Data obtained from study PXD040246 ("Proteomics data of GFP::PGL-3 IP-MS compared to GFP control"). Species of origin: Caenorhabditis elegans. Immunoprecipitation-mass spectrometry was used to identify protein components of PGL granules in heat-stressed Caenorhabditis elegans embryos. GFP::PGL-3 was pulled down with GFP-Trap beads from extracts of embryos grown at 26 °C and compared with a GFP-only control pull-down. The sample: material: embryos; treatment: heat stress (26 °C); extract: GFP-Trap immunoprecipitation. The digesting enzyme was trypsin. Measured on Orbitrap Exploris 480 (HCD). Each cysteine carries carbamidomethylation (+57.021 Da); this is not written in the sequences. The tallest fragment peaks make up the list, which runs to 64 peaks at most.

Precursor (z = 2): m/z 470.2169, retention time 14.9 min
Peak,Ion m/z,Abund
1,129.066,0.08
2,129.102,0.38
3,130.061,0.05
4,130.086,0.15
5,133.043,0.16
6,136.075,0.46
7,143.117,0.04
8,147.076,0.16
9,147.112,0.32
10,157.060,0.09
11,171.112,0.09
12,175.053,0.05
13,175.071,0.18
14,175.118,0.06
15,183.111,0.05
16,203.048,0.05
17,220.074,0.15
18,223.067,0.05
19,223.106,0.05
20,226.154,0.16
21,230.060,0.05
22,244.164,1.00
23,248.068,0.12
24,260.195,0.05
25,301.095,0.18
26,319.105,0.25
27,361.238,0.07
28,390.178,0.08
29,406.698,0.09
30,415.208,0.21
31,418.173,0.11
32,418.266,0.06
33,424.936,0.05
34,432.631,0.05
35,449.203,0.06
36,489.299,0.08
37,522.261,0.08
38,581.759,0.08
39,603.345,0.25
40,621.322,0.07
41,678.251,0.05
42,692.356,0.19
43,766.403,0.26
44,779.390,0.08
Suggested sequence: CSAVYDPK, probability 99%
Error: +2.6 ppm
Intensity explained: 65%
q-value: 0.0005
From protein: dTDP-4-dehydrorhamnose 3,5-epimerase (rml-3, Q17993)
Residues: 144-151
Protein's organism: Caenorhabditis elegans
Assigned peaks: 129.102 -> y1-H2O+, 130.086 -> y1-NH3+, 133.043 -> a1+, 136.075 -> immonium Y, 143.117 -> internal-AV-CO, 147.112 -> y1+, 171.112 -> internal-AV, 220.074 -> a2+, 226.154 -> y2-H2O+, 230.060 -> b2-H2O+, 244.164 -> y2+, 248.068 -> b2+, 301.095 -> b3-H2O+, 319.105 -> b3+, 390.178 -> a4+, 418.173 -> b4+, 449.203 -> internal-AVYD, 621.322 -> y5+, 678.251 -> b6-H2O+, 692.356 -> y6+, 779.390 -> y7+